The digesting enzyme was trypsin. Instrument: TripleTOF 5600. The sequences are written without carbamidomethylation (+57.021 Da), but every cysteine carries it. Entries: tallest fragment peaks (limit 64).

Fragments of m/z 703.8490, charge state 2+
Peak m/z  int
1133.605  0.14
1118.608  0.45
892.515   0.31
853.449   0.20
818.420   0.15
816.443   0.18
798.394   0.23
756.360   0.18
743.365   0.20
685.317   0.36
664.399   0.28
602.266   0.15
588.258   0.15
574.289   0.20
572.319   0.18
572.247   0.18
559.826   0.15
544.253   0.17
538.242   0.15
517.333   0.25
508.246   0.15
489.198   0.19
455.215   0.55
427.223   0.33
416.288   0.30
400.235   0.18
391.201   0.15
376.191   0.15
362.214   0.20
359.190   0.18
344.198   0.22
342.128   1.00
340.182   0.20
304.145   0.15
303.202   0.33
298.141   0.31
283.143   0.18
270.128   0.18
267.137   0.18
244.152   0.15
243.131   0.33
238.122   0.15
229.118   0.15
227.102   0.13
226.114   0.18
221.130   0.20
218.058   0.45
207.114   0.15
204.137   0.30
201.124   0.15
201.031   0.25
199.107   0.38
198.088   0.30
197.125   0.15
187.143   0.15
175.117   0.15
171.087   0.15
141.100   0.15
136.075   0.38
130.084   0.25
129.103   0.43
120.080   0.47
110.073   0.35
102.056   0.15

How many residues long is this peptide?
13 residues.

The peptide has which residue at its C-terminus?
Residue: lysine (K).

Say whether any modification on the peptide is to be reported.
Nope.

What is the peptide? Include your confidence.
GCAPEDIFTLVGK 0.99

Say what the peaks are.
{"102.056": "immonium E", "120.080": "immonium F", "129.103": "y1-H2O", "130.084": "y1-NH3", "204.137": "y2", "218.058": "b2", "298.141": "int. APE", "303.202": "y3", "342.128": "int. PED", "416.288": "y4", "455.215": "int. PEDI", "517.333": "y5", "664.399": "y6", "892.515": "y8", "1118.608": "y10"}

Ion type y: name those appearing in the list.
y2, y3, y4, y5, y6, y8 and y10.

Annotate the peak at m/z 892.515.
At m/z 892.515 the ion is y8, which denotes the last 8 residues (DIFTLVGK), charge 1+.

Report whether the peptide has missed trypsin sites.
No.